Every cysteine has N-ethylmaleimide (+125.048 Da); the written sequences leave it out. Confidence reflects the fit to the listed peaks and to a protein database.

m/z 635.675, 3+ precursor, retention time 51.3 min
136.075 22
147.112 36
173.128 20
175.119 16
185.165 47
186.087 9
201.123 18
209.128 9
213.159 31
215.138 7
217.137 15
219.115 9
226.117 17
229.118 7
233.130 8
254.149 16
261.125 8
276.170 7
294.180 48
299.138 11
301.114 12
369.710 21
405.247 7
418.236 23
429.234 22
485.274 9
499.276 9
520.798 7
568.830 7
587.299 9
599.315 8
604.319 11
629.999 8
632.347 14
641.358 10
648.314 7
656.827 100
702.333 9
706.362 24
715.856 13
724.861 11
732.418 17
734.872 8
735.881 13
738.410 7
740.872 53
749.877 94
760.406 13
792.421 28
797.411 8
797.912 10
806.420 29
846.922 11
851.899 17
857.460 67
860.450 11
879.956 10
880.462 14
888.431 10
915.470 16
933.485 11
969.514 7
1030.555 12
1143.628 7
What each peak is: 147.112 = y1; 294.180 = y2; 499.276 = b8++; 599.315 = b10++; 656.827 = b11++; 706.362 = b12++; 749.877 = b13++; 806.420 = b14++; 879.956 = b15++; 276.170 = y2-H2O; 648.314 = b11-NH3++; 740.872 = b13-H2O++; 797.411 = b14-H2O++; 797.912 = b14-NH3++; 629.999 = p-NH3+++; 880.462 = b15++ iso1
Peptide call: RIERELAEAEDVSIFK, probability 90%
Chemical formula: C83H137N23O28; Calculated mass: 1904.0003 Da; Matched intensity: 40%; Bond coverage: 7 of 15; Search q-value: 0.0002; Precursor neutral mass: 1904.003 Da; Stretches of unproven order: R1-E8, A9-E10

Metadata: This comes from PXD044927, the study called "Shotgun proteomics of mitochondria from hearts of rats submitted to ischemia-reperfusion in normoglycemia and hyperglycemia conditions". Sample species: Rattus norvegicus. Experimental condition: material: cardiac mitochondria; treatment: ex vivo ischemia-reperfusion; medium: hyperglycemic Krebs-Henseleit buffer. Enzyme: trypsin. The mass spectrometer used for acquisition was Q Exactive HF.